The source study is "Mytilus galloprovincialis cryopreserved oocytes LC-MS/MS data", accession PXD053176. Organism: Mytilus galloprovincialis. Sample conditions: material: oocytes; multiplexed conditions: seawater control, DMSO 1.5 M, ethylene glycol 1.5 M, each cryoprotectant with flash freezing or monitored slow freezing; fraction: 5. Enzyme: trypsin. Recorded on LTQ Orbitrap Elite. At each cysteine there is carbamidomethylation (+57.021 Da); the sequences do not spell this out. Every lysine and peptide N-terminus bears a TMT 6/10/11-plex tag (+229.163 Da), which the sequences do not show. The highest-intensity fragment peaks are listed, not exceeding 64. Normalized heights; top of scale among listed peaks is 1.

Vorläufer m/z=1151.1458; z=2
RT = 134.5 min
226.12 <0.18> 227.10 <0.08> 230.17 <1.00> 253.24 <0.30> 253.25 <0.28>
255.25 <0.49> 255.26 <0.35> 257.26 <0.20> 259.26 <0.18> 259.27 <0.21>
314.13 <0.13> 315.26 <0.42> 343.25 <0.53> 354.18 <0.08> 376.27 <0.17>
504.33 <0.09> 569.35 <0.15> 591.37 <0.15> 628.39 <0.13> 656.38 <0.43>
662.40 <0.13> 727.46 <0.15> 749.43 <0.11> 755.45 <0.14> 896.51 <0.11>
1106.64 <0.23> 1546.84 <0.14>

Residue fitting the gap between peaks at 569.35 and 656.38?
Gap 87.03: serine (S), residue mass 87.03.

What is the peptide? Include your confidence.
LPESVPQQSPLFSASQK
Est. probability: 0.99

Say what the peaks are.
376.27 -> y1; 504.33 -> y2; 591.37 -> y3; 662.40 -> y4; 749.43 -> y5; 896.51 -> y6; 1106.64 -> y8; 1546.84 -> y12; 343.25 -> b1; 569.35 -> b3; 656.38 -> b4; 755.45 -> b5; 315.26 -> a1; 628.39 -> a4; 727.46 -> a5; 226.12 -> int. PQ; 227.10 -> int. PE; 314.13 -> int. PES; 354.18 -> int. PQQ; 230.17 -> intact tag